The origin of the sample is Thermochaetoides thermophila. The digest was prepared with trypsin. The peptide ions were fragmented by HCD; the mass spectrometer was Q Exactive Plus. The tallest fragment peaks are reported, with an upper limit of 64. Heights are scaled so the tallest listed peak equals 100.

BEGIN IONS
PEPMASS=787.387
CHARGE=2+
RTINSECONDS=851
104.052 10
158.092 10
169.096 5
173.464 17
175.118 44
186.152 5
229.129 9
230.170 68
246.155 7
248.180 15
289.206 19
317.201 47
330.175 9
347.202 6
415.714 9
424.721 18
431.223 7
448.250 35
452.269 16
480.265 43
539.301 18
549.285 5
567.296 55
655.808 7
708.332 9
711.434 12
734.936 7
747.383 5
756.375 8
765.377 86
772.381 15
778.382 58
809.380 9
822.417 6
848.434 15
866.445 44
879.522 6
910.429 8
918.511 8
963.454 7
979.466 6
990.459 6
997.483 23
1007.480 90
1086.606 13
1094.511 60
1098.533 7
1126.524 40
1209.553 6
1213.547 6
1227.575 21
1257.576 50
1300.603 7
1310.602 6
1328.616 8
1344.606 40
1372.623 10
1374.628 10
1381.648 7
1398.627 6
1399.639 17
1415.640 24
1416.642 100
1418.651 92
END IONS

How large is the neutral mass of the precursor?
1572.759 Da, obtained as 2 × (m/z − 1.00728).

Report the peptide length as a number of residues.
Length: 12 residues.

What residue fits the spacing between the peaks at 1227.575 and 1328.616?
The separation is 101.041, consistent with threonine (T) at residue mass 101.048.

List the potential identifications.
[+229.1629]-SYSPTTMETTAR
Conf.: 99%

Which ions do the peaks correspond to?
imm. M = 104.05, y1-NH3 = 158.09, y1 = 175.12, y2-NH3 = 229.13, whole tag = 230.17, y2 = 246.16, a1 = 289.21, b1 = 317.20, y3-NH3 = 330.18, y3 = 347.20, y4-NH3 = 431.22, y4 = 448.25, a2 = 452.27, b2 = 480.27, a3 = 539.30, b3-H2O = 549.29, b3 = 567.30, y6 = 708.33, b5-H2O = 747.38, prec-H2O^2 = 778.38, y7 = 809.38, b6-H2O = 848.43, b6 = 866.45, y8 = 910.43, b7-H2O = 979.47, y9-NH3 = 990.46, b7 = 997.48, y9 = 1007.48, y10 = 1094.51, a8 = 1098.53, b8 = 1126.52, b9-H2O = 1209.55, b9 = 1227.58, y11 = 1257.58, b10-H2O = 1310.60, b10 = 1328.62, b11-H2O = 1381.65

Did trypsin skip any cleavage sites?
It has none.